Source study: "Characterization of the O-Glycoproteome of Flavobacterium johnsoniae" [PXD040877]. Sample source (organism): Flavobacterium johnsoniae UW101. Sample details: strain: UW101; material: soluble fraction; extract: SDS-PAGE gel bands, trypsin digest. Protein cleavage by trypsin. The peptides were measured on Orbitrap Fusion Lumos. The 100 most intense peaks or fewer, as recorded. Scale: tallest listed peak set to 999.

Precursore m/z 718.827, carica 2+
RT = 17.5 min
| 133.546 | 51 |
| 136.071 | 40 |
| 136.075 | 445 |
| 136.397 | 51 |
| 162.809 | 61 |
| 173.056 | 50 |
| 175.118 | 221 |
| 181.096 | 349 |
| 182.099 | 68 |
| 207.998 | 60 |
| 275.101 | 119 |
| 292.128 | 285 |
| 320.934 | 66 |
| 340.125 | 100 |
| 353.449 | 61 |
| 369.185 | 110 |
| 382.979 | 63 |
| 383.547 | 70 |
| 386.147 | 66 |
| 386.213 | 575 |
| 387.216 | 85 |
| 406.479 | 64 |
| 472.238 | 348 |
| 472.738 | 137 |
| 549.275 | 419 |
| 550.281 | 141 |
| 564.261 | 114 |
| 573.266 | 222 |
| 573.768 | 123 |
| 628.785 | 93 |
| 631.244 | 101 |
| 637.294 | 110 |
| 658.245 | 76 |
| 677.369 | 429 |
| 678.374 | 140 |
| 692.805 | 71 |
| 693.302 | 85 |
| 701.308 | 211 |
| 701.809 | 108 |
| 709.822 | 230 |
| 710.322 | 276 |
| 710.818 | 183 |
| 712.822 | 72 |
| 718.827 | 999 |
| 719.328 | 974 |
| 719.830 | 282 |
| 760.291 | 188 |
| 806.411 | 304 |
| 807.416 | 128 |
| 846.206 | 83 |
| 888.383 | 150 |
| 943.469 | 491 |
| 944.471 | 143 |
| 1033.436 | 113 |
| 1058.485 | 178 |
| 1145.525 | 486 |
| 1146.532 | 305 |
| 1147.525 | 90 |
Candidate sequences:
1. YQSDHEKYPNR [99%]
Monoisotopic mass: 1435.6480 Da
Explained intensity: 82%
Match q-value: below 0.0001
Taxon: Flavobacterium johnsoniae
Residues the ladder does not order: S3-D4, P9-N10
Fragment annotation: [(175.118, "y1"), (386.213, "y3"), (549.275, "y4"), (677.369, "y5"), (806.411, "y6"), (943.469, "y7"), (472.238, "y7++"), (1145.525, "y9"), (573.266, "y9++"), (637.294, "y10++"), (292.128, "b2"), (631.244, "b5"), (760.291, "b6"), (888.383, "b7"), (369.185, "y3-NH3"), (564.261, "y9-H2O++"), (628.785, "y10-NH3++"), (275.101, "b2-NH3"), (1033.436, "b8-H2O"), (709.822, "precursor-H2O++"), (718.827, "precursor++"), (340.125, "internal-SDH"), (136.075, "Imm-Y"), (387.216, "y3 13C"), (472.738, "y7++ 13C"), (550.281, "y4 13C"), (573.768, "y9++ 13C"), (678.374, "y5 13C"), (710.322, "precursor-H2O++ 13C"), (710.818, "precursor-H2O++ 13C2"), (719.328, "precursor++ 13C"), (719.830, "precursor++ 13C2"), (807.416, "y6 13C"), (944.471, "y7 13C"), (1146.532, "y9 13C")]